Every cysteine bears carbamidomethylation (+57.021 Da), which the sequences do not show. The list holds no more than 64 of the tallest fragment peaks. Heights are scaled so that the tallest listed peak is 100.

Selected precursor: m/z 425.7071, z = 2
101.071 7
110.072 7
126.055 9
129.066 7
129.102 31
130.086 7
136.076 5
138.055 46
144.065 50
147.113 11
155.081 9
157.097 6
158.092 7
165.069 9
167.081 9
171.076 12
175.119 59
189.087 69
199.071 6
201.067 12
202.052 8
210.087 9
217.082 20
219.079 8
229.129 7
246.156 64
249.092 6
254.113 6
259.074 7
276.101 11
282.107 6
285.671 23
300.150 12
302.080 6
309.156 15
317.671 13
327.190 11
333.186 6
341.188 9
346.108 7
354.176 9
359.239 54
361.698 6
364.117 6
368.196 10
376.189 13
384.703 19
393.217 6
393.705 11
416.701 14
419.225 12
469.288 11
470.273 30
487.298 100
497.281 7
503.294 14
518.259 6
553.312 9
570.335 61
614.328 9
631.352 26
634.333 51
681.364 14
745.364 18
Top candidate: DTM[Oxidation]QLAR
Match confidence: almost certain
Elemental formula: C33H59N11O13S
Calculated monoisotopic mass: 849.4015 Da
Mass error: -2.1 ppm
Explained intensity: 57%
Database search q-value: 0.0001
From protein: LINE-1 type transposase domain-containing protein 1 (L1td1, Q587J6)
Location: 595-601
Taxon: Mus musculus
Neutral mass: 849.400 Da
What each peak is:
101.07: Q immonium
158.09: y1-NH3
175.12: y1
189.09: a2
199.07: b2-H2O
217.08: b2
229.13: y2-NH3
246.16: y2
249.09: internal TM[Oxidation]
276.10: internal M[Oxidation]Q
285.67: y5-CH4SO 2+
309.16: y5-NH3 2+
317.67: y5 2+
346.11: b3-H2O
359.24: y3
364.12: b3
368.20: y6 2+
416.70: parent-H2O 2+
469.29: y4-H2O
470.27: y4-NH3
487.30: y4
570.34: y5-CH4SO
634.33: y5

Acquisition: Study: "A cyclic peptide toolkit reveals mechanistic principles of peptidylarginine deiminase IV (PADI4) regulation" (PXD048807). Sample species: Mus musculus. Sample conditions: strain: E14 mouse embryonic stem cells; material: cell lysate; genotype: stable expression of human PADI4; extract: cyclic peptide pull-down. enzyme=trypsin. Precursors were fragmented using HCD; instrument: Q Exactive.